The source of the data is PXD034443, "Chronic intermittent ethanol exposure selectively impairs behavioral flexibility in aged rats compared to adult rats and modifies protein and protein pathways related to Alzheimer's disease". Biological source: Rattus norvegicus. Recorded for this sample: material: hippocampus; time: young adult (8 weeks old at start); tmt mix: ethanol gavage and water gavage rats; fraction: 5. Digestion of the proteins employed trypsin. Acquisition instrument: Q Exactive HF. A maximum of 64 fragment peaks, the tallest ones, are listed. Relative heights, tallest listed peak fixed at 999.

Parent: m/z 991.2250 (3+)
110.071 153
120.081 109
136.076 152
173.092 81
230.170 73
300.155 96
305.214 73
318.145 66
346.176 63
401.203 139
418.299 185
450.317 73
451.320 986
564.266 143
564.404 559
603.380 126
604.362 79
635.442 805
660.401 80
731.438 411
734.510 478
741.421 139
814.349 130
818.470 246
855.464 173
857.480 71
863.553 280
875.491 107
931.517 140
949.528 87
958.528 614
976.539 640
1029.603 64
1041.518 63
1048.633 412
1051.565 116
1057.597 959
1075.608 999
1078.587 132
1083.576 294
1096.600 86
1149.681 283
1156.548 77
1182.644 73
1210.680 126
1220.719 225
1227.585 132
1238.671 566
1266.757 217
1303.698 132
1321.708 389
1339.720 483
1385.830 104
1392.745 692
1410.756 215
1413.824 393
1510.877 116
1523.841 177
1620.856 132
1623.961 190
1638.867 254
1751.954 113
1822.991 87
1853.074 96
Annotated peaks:
136.08 Y immonium
173.09 int(TA)
300.16 int(ALD)
305.21 whole tag
401.20 int(TALD)
418.30 b1+
451.32 y1+
564.40 y2+
603.38 b3+
635.44 y3+
660.40 b4+
731.44 b5+
734.51 y4+
818.47 b6+
857.48 b7-H2O+
863.55 y5+
875.49 b7+
958.53 b8-H2O+
976.54 b8+
1048.63 y7+
1057.60 b9-H2O+
1075.61 b9+
1149.68 y8+
1210.68 a10+
1220.72 y9+
1238.67 b10+
1321.71 b11-H2O+
1339.72 b11+
1392.75 b12-H2O+
1410.76 b12+
1523.84 b13+
1620.86 b14-H2O+
1638.87 b14+
1751.95 b15+
1822.99 b16+
Likeliest peptide: [+304.2071]-IGQGASGTVYTALDIATGQEVAIK[+304.2071] (confidence 0.99)
Monoisotopic mass: 2970.6523 Da | Precursor mass error: +0.3 ppm | Share of listed intensity explained: 77% | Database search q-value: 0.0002 | Species: Rattus norvegicus | Order not shown by the fragments: G2-Q3, G18-Q19